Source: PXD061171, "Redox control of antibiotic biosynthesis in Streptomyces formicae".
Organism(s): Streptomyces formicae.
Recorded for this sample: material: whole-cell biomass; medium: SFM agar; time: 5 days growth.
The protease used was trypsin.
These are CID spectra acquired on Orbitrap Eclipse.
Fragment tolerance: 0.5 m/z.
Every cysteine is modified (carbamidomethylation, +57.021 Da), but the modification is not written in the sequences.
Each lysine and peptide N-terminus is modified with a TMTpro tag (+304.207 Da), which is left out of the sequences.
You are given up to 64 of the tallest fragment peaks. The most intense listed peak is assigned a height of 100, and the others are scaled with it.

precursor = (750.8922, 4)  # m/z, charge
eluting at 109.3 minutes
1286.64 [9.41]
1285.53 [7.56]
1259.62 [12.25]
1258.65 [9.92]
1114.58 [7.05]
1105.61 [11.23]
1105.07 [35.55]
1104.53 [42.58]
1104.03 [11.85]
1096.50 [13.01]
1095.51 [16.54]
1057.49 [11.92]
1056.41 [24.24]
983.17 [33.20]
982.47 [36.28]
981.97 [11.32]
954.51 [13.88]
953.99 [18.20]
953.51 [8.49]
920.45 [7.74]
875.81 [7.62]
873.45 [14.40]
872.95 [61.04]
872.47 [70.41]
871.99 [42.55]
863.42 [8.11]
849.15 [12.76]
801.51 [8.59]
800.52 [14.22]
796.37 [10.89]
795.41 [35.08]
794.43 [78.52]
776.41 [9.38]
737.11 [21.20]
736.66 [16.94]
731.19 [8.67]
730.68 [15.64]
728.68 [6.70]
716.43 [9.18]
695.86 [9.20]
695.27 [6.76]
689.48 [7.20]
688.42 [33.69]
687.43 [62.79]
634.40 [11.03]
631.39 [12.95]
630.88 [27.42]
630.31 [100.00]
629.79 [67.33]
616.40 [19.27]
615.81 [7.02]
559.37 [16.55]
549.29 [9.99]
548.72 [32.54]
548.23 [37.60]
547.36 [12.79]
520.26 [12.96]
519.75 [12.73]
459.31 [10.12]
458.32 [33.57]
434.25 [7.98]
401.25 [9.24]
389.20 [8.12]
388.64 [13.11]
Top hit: ELSCPFGYPDLTTAWSALGATGLLR (99%)
PTMs: only the fixed ones | Theoretical neutral mass: 2999.5387 Da | Precursor error: +0.3 ppm | Bonds covered: 13 of 24 | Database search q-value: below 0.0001 | Precursor neutral mass: 2999.540 Da | Residues whose order the peaks leave open: P5-F6, P9-A17, L23-R25
What each peak is: 630.31: y6; 794.43: b4; 872.47: y17(2+); 687.43: y7; 1104.53: y21(2+); 982.47: y19(2+); 795.41: b4+i; 688.42: y7+i; 458.32: y4; 616.40: b3-H2O; 953.99: y18(2+); 559.37: y5; 1095.51: b7; 800.52: y8; 1096.50: b7+i; 547.36: b2; 634.40: b3; 459.31: y4+i; 1258.65: b8; 776.41: b4-H2O; 401.25: y3; 801.51: y8+i; 434.25: b1